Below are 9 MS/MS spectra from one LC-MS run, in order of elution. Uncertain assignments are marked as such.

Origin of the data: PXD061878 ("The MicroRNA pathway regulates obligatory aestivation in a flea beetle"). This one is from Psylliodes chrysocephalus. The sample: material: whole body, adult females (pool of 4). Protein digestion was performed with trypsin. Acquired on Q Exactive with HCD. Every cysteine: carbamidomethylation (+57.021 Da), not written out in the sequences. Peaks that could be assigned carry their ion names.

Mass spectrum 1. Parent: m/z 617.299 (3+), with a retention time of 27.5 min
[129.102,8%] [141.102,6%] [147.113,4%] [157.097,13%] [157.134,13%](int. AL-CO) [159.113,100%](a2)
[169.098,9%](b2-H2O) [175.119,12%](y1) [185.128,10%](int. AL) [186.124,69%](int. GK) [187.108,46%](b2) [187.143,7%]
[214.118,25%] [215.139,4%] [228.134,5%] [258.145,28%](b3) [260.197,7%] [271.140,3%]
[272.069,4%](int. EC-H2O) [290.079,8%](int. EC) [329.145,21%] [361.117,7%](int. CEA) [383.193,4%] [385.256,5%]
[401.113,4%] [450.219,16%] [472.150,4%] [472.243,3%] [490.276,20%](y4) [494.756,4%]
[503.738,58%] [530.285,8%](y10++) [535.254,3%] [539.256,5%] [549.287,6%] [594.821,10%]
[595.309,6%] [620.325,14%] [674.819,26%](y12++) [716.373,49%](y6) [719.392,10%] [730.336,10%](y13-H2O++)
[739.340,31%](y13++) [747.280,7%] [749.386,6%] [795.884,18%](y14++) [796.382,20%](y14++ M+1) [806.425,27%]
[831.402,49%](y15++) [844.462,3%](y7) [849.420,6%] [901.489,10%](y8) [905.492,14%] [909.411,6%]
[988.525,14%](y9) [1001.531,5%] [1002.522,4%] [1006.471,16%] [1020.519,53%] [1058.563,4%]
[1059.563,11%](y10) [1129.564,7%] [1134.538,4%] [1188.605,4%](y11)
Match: SVALECEASGKPEPAFR selected as M+2
Est. probability: 0.90

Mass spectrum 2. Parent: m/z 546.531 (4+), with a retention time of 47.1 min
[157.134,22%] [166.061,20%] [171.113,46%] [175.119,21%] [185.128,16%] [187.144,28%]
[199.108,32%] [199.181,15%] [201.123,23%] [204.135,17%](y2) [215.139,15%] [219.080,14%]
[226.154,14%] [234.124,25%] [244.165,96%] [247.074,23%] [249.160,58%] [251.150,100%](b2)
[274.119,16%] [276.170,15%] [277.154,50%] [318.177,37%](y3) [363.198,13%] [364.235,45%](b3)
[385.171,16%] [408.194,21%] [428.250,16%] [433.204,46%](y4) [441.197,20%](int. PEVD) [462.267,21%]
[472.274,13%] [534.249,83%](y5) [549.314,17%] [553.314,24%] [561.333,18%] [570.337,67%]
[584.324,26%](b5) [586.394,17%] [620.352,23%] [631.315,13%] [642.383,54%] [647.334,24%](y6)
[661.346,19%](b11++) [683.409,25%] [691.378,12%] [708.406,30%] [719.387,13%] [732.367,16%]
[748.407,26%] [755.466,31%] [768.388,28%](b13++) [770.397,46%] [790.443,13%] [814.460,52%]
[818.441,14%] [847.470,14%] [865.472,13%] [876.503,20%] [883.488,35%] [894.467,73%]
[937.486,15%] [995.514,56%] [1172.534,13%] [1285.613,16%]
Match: LHLYGVQFHPEVDLTDNGK selected as M+1
Est. probability: 0.99

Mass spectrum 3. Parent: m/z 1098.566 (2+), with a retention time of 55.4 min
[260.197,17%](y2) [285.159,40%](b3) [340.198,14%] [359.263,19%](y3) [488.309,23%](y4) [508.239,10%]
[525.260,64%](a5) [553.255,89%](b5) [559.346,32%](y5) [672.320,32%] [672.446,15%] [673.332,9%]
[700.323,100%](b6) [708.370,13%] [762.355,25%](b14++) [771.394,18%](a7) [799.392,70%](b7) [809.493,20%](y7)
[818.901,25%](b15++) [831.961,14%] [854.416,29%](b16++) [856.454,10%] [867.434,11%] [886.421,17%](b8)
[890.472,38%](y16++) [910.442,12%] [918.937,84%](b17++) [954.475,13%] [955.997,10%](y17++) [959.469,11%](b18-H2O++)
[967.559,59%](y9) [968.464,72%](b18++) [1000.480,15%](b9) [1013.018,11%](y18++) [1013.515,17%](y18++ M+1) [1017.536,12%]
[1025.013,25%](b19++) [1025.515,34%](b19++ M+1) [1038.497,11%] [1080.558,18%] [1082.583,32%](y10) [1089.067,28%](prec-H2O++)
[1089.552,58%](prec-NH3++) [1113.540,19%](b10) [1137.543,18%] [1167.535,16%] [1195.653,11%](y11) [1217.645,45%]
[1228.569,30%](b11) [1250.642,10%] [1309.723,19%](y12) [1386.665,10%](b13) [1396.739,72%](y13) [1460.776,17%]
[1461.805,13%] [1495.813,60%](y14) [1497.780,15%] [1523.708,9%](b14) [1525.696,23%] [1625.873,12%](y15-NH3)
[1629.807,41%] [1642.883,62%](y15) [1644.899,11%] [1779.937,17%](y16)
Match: GLNMHFVSNIDGTHLAEVLK selected as M+1
Est. probability: 0.99

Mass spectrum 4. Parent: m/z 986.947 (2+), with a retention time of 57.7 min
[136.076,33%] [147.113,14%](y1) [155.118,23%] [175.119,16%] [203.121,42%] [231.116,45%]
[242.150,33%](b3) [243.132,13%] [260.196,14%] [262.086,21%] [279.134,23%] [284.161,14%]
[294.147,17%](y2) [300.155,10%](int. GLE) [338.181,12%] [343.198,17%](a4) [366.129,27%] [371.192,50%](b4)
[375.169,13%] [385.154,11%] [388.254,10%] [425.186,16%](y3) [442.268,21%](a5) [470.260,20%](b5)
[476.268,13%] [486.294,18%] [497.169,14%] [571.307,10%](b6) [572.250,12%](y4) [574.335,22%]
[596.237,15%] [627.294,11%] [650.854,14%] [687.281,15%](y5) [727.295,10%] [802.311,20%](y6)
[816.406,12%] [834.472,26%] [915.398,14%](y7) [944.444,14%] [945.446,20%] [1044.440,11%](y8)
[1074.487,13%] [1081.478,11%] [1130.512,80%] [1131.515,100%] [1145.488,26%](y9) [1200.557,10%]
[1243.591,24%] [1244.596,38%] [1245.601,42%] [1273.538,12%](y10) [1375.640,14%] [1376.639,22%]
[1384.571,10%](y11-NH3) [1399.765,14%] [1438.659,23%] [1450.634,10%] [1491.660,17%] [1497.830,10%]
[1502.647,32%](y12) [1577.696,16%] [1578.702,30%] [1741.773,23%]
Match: AGLEVTQQTEIDDFMM(+15.99)K selected as M+1
Est. probability: 0.75
Other possibilities: AGLEVTQ(+0.98)QTEIDDFMM(+15.99)K - 0.10
Either deamidation, or the instrument picked a heavier isotope.

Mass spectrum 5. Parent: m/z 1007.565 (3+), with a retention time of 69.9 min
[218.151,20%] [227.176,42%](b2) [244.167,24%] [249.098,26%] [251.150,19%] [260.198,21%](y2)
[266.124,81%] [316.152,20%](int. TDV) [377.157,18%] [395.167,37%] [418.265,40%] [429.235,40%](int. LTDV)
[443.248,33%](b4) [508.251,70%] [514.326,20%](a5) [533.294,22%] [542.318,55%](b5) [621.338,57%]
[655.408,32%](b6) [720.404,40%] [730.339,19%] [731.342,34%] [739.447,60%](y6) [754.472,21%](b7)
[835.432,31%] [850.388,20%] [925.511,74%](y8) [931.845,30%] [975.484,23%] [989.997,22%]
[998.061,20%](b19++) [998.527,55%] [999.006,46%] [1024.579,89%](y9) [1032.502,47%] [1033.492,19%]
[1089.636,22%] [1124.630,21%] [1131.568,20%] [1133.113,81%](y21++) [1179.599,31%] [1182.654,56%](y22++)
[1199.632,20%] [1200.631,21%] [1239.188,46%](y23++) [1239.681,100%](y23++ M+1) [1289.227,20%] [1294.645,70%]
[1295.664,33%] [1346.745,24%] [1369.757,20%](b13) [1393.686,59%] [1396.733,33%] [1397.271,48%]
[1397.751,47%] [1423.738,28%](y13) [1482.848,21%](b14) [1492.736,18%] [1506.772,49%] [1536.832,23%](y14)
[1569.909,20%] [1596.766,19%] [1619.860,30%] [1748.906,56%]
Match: LLTDVLVSEGDKVILEGNVVGEPRPEIK selected as M+2
Est. probability: 0.90

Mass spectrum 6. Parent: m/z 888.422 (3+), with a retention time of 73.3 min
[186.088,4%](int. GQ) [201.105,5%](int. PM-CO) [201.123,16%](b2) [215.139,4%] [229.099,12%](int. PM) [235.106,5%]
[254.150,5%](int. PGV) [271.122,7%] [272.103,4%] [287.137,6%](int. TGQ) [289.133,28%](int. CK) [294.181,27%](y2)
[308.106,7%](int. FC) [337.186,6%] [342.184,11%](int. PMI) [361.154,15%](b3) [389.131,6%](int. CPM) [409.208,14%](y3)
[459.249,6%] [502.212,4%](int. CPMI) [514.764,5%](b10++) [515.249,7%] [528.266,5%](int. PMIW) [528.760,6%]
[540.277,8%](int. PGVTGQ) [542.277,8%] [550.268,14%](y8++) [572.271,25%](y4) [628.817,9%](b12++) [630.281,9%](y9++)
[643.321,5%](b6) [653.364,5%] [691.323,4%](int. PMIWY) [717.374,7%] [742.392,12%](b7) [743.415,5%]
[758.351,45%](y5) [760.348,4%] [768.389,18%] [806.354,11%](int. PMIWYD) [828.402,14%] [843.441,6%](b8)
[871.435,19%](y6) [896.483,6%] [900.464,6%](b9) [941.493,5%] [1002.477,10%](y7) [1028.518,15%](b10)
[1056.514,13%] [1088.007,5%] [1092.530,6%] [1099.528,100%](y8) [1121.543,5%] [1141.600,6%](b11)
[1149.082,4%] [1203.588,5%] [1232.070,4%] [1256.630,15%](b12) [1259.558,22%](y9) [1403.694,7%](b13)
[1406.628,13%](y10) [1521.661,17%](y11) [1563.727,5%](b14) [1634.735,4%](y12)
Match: SICKPGVTGQLDFCPMIWYDFK selected as M+1
Est. probability: 0.99

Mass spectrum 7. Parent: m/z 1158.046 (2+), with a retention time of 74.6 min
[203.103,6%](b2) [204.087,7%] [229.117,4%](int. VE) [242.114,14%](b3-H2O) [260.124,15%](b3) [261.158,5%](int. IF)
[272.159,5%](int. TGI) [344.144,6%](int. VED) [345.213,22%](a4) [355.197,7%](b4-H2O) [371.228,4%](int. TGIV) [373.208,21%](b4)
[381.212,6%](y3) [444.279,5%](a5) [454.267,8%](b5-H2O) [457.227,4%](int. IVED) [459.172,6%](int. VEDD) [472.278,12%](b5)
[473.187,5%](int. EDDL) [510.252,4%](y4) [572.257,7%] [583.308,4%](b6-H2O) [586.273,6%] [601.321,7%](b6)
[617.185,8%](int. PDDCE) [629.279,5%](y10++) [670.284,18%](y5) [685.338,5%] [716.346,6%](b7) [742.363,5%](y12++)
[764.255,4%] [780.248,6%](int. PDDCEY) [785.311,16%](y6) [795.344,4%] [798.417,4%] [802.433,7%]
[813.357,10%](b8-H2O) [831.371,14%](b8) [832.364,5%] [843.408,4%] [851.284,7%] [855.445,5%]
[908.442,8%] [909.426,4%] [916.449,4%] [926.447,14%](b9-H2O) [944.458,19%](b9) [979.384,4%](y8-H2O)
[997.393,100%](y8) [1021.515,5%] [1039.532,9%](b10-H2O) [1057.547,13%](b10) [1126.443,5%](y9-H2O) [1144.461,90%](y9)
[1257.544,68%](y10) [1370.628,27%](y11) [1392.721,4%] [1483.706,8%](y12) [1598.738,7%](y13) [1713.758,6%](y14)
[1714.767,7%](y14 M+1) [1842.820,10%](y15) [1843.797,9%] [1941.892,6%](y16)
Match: TTGIVEDDLIIFPDDCEYAK selected as M+1
Est. probability: 0.99

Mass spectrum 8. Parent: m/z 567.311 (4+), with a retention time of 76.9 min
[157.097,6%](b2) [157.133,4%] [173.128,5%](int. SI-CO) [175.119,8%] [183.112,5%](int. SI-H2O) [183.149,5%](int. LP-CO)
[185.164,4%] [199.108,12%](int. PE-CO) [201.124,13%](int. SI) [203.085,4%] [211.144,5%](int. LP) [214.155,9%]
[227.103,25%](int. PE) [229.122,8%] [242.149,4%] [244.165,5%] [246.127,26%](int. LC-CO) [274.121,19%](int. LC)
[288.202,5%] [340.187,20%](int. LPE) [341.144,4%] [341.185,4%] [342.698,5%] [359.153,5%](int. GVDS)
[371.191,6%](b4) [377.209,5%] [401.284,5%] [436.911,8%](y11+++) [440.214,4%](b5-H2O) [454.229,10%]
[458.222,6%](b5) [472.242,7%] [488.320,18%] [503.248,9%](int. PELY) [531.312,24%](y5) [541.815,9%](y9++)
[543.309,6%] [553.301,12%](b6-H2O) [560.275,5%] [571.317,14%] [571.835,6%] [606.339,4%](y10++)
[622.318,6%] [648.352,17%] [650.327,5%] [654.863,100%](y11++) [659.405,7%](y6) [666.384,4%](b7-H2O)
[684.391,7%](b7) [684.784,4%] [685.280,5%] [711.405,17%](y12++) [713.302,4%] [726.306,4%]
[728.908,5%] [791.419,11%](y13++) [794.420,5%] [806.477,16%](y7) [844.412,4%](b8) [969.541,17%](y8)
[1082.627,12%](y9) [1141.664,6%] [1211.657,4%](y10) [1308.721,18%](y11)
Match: VGVDSILCLPELYFKPSTVK selected as M+1
Est. probability: 0.99

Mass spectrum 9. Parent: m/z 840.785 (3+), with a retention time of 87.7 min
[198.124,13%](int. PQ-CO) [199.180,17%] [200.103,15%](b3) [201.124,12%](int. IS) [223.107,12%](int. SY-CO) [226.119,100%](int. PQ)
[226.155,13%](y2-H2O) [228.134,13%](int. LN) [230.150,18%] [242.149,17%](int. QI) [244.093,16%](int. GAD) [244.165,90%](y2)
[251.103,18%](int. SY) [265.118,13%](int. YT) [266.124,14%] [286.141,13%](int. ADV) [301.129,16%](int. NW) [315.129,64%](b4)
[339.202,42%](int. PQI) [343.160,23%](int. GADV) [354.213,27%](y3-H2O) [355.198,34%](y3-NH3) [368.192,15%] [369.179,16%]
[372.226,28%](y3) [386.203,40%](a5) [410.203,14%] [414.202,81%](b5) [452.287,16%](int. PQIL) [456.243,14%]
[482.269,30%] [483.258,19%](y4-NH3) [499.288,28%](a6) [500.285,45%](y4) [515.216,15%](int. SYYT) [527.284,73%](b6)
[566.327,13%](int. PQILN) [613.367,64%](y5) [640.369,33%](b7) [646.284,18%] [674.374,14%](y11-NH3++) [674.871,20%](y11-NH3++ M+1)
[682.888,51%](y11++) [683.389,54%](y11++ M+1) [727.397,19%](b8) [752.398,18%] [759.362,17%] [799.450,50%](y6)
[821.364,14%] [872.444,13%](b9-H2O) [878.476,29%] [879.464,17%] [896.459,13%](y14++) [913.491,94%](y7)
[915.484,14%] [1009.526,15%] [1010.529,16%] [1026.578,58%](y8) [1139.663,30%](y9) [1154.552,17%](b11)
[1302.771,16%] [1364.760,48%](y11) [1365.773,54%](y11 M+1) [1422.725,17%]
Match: AGADVIISYYTPQILNWLQQPK selected as M+2
Est. probability: 0.99